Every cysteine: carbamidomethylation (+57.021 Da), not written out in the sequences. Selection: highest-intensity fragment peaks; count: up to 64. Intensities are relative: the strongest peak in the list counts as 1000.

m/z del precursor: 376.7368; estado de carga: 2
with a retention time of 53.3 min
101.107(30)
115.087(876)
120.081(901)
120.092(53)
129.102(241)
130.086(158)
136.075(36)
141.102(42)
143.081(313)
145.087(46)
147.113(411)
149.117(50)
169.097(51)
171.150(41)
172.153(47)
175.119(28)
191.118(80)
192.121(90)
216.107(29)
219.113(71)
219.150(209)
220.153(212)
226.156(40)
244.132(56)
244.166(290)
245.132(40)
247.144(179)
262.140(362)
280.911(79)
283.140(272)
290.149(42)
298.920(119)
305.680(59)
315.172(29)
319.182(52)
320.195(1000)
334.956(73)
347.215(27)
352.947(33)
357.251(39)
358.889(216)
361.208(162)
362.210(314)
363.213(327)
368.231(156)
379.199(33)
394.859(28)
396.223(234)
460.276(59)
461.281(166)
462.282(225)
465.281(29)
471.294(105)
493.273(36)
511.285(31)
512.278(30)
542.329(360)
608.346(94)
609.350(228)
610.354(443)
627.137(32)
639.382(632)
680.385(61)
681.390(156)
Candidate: IPANLPK (prob. 99%)
Elemental formula: C35H61N9O9
Error: -0.2 ppm
Intensity explained: 36%
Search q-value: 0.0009
From protein: Cytochrome b translational activator protein CBS1, mitochondrial (CBS1, P14066)
Location: 164-170
Species: Saccharomyces cerevisiae
Explained peaks:
- 101.107: Imm-K
- 129.102: y1-H2O
- 130.086: y1-NH3
- 147.113: y1
- 226.156: y2-H2O
- 244.166: y2
- 283.140: int. PAN
- 320.195: y6++
- 357.251: y3
- 368.231: a4
- 379.199: b4-NH3
- 396.223: b4
- 471.294: y4
- 542.329: y5
- 639.382: y6

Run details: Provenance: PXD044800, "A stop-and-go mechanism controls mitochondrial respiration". The sample was obtained from Saccharomyces cerevisiae. Sample details: material: mitochondria. The peptides result from digestion with trypsin. Instrument | Orbitrap Exploris 480.